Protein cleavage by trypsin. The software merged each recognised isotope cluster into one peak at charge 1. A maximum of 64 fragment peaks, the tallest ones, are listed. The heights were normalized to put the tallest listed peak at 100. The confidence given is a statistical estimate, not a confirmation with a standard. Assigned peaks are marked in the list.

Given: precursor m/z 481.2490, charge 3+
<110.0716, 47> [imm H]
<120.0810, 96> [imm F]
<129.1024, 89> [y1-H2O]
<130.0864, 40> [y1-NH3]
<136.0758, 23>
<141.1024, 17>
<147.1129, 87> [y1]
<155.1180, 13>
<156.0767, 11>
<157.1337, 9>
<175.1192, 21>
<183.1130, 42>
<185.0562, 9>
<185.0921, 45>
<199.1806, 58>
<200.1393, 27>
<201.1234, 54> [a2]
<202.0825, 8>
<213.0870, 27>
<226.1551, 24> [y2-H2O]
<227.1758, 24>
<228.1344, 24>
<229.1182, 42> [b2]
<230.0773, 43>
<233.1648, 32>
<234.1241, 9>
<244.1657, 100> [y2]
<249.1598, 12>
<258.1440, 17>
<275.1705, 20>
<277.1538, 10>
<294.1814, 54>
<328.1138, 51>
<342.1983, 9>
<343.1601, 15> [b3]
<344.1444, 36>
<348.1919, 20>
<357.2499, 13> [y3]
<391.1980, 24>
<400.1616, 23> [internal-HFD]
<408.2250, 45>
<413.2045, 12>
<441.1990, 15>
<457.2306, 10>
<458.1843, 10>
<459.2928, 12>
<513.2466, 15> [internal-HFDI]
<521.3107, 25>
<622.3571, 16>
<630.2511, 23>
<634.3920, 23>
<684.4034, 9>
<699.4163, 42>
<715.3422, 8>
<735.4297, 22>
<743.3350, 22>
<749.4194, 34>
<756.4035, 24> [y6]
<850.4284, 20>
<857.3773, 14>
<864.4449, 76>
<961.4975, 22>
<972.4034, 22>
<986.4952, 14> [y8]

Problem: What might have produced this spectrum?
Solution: LDNLTEHFDIPK
P(correct): 99%

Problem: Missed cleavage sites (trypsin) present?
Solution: No.

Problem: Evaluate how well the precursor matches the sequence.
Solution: The theoretical value, m/z 481.2489, yields a relative error of +0.2 ppm.

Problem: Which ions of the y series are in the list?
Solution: y1, y2, y3, y6 and y8.

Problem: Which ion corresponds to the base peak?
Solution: m/z: 244.1657 | Ion: y2 | Description: the last 2 residues (PK), charge 1+